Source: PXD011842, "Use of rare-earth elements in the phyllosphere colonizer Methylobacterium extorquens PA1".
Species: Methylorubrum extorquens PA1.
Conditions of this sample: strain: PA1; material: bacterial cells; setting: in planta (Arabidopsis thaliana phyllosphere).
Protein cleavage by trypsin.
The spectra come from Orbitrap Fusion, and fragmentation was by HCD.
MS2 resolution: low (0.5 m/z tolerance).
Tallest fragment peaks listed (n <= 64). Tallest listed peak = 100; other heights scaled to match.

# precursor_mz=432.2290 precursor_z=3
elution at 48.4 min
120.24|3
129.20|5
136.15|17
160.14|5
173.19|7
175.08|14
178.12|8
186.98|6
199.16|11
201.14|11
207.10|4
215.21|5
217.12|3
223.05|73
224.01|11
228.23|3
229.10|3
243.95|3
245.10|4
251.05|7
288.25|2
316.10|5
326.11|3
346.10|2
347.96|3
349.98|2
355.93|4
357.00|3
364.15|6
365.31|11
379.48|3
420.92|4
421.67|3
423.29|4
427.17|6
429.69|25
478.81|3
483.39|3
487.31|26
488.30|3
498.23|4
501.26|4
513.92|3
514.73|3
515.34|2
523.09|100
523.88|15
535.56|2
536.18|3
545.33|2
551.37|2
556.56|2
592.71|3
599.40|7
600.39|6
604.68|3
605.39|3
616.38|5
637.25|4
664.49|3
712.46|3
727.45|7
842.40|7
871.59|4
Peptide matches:
* SYADELTALRR: 99%
PTMs: none | Precursor error: -2.0 ppm | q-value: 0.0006 | Precursor neutral mass: 1293.665 Da | Stretches of unproven order: S1-Y2, A8-R10
What each peak is: 136.15 imm. Y, 175.08 y1, 223.05 a2, 251.05 b2, 365.31 y6(2+), 429.69 y7(2+), 487.31 y8(2+), 515.34 y4, 523.09 y9(2+), 616.38 y5